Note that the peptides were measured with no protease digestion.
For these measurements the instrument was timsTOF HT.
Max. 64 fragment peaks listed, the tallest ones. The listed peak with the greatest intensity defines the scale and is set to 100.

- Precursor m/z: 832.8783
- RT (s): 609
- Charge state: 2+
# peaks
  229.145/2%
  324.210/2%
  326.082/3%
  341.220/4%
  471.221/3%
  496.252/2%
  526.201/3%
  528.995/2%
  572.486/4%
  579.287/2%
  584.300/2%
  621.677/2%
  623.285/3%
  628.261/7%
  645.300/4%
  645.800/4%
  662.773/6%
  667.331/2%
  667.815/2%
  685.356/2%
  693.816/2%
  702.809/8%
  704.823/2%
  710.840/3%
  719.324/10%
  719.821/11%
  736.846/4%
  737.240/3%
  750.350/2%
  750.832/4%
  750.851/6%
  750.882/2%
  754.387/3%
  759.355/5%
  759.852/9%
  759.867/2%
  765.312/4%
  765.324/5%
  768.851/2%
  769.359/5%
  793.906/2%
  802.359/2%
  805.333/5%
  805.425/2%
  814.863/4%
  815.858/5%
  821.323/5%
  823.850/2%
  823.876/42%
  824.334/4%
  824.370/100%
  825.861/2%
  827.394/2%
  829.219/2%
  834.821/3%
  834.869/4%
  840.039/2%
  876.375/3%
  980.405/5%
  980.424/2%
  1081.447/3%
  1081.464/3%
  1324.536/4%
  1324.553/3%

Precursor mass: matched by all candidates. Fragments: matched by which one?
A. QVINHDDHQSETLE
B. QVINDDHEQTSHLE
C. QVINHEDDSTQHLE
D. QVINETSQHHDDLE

Best fit: D

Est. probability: 99%
Labelled peaks:
- 628.261: y5
- 765.312: y6 +H
- 980.405: y8 +SQ
- 1081.447: y9 +T
- 1324.536: y11 +NE
- 662.773: y11++
- 719.324: y12++ +I
- 768.851: y13++ +V
- 341.220: b3 +QVI
- 584.300: b5 +NE
- 685.356: b6 +T
- 645.300: b11++
- 702.809: b12++ +D
- 759.355: b13++ +L
- 759.852: y13-H2O++
- 667.331: b6-H2O
- 754.387: b7-H2O
- 693.816: b12-H2O++
- 750.350: b13-H2O++
- 750.832: b13-NH3++
- 823.876: parent-H2O++
- 824.370: parent-NH3++
- 645.800: b11++ isotope
- 719.821: y12++ isotope